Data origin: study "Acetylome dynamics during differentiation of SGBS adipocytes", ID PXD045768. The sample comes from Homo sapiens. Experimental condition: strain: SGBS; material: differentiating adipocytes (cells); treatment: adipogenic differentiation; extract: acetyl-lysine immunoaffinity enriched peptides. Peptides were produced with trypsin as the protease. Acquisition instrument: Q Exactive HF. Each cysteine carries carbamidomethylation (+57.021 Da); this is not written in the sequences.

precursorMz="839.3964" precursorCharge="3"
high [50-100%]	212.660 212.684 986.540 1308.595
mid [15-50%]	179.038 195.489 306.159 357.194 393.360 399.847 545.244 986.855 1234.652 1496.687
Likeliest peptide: AVWFGGSMLASTPEFYQVCHTK (about even, 60%) / something else (about even, 40%)
Observed mass: 2515.167 Da
Fragment assignments:
357.194 → b3
545.244 → y4
1308.595 → y10
1496.687 → y12